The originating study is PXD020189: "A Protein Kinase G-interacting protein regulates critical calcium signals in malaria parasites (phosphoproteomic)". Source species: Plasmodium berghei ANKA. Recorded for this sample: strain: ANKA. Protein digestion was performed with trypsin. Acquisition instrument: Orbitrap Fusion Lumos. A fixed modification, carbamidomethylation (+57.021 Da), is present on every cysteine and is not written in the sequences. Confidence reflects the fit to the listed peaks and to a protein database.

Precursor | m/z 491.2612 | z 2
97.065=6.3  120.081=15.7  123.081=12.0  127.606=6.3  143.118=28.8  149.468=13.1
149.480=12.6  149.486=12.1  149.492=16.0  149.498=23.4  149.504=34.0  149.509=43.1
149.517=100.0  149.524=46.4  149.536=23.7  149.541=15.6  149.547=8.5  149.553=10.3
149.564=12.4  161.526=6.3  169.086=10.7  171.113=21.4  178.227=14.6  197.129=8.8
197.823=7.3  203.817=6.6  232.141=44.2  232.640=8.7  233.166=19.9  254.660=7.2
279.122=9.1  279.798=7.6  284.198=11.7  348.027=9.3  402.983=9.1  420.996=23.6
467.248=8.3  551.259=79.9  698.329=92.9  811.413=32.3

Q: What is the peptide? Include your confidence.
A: GIIFGFDGR
Estimated probability: 0.99

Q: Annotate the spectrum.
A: 120.081 imm. F, 143.118 a2, 171.113 b2, 232.141 y2, 284.198 b3, 551.259 y5, 698.329 y6, 811.413 y7

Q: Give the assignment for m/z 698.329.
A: m/z 698.329: y6, the last 6 residues (FGFDGR), charge 1+.

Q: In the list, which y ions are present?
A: y2, y5, y6 and y7.